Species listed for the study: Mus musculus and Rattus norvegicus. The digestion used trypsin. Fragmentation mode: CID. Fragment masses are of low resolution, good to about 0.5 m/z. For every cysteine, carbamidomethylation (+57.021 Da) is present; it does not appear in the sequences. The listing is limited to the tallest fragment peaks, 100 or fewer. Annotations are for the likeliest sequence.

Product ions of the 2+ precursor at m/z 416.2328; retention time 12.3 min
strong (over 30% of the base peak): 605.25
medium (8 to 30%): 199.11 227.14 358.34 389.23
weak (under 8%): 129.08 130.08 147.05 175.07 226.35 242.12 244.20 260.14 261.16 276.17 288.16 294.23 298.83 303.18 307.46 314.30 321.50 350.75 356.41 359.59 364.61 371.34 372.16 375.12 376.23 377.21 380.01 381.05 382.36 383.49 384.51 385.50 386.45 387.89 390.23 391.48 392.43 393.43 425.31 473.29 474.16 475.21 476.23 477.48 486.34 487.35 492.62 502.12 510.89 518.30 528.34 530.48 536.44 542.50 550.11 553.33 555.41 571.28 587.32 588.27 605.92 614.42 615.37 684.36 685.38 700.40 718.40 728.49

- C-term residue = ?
  Residue: lysine (K).

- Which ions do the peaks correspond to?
  * 605.25 = y5
* 199.11 = a2
* 227.14 = b2
* 389.23 = y3
* 718.40 = y6
* 587.32 = y5-H2O
* 700.40 = y6-H2O
* 518.30 = y4
* 129.08 = y1-H2O
* 571.28 = b5
* 314.30 = b3
* 390.23 = y3 13C

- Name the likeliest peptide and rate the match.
  ILSEQNK
Posterior probability: 0.99

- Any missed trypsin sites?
  No.

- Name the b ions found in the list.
  b2, b3 and b5.